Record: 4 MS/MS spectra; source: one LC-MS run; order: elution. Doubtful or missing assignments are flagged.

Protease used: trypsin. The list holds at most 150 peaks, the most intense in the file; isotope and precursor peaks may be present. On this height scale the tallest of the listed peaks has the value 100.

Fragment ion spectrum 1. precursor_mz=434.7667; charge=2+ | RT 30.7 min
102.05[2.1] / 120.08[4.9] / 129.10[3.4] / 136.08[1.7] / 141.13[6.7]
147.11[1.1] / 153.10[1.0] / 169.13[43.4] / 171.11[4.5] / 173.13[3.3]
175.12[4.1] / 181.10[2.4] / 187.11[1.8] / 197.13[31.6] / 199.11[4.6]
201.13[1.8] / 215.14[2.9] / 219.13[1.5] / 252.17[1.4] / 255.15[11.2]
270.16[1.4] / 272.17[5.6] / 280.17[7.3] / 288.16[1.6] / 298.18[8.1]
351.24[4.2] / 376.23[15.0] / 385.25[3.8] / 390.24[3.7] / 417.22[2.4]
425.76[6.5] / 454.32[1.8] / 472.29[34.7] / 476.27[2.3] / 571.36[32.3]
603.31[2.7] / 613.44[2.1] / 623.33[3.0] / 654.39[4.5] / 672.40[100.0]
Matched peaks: {"173.13": "a2", "175.12": "y1", "201.13": "b2", "255.15": "y2-NH3", "272.17": "y2", "280.17": "b3-H2O", "298.18": "b3", "425.76": "precursor-H2O++", "472.29": "y4", "571.36": "y5"}
Possible sequences: {"LSPVISPR": "70%"}

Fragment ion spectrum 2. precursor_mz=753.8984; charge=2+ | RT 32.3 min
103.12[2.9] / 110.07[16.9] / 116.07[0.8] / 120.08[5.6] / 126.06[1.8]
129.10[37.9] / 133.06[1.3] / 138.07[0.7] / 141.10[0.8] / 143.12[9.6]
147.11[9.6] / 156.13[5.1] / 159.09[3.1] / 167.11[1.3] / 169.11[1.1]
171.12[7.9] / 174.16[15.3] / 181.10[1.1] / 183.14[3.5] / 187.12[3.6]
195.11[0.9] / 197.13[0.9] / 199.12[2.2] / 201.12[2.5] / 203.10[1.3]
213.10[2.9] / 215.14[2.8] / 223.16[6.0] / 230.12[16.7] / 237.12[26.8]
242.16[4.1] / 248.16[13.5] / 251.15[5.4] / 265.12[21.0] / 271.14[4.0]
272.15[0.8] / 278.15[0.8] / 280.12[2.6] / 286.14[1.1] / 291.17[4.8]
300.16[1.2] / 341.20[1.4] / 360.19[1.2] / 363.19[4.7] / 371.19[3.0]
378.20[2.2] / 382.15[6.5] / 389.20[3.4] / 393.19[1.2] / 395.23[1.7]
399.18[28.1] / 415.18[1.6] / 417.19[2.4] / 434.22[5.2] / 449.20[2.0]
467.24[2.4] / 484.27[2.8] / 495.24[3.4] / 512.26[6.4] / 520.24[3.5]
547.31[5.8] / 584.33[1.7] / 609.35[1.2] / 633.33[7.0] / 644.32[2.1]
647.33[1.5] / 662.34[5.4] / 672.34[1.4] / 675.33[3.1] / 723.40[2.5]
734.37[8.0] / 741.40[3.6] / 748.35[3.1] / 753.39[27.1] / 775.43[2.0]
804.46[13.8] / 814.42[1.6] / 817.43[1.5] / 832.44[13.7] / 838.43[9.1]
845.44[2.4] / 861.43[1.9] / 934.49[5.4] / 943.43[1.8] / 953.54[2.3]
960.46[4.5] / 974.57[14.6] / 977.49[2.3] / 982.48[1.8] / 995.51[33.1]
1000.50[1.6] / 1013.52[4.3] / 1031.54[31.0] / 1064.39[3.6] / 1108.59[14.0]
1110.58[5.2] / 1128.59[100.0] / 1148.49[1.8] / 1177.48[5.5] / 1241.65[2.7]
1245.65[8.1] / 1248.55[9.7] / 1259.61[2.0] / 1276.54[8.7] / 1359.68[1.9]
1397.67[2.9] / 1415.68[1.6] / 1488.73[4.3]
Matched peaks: no ion series assigned
Possible sequences: unknown

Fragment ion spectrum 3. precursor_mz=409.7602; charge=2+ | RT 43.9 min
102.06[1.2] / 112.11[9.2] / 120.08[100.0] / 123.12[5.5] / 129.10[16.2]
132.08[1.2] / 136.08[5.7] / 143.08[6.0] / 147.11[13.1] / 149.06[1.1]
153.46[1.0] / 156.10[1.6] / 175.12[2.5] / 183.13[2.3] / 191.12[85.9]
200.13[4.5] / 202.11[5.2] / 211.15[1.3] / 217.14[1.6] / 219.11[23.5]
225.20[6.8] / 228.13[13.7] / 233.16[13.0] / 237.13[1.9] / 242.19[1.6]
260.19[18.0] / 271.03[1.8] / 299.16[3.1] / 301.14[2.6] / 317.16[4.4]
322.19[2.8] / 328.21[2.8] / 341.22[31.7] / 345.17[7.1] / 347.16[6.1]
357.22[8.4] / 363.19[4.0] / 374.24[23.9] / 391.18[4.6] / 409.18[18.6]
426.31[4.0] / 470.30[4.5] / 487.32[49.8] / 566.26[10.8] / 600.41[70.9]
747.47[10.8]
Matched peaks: {"120.08": "immonium F", "147.11": "y1", "191.12": "a2", "219.11": "b2", "228.13": "int LN", "242.19": "y2-H2O", "341.22": "int ILN", "357.22": "y3-NH3", "374.24": "y3", "470.30": "y4-NH3", "487.32": "y4", "600.41": "y5", "747.47": "y6"}
Possible sequences: {"AFILNLK": "85%"}
Theoretical neutral mass: 817.5062 Da; Intensity explained: 71%

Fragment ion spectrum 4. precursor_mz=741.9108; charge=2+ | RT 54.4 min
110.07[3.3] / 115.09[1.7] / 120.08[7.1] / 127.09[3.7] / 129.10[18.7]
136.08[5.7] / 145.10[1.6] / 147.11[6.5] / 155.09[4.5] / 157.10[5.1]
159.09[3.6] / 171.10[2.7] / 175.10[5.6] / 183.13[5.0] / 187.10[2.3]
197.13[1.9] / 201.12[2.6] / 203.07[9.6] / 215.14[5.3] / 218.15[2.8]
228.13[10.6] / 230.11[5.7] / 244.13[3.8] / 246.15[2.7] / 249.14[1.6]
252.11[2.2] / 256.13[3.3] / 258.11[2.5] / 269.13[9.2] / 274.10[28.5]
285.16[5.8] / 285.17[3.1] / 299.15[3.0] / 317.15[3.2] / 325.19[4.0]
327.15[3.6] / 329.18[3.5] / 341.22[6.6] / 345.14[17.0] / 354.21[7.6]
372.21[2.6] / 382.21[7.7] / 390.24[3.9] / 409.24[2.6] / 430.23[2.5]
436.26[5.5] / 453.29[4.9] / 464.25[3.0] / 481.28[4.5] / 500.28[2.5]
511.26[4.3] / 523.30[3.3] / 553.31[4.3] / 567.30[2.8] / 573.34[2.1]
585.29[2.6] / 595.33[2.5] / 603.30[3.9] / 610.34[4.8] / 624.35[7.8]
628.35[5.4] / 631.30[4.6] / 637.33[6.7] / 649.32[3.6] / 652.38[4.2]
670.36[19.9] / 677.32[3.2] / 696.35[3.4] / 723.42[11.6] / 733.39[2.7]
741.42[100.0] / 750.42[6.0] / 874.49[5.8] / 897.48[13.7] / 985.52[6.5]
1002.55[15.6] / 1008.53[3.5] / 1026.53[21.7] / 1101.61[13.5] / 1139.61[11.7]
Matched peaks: no ion series assigned
Possible sequences: no reliable match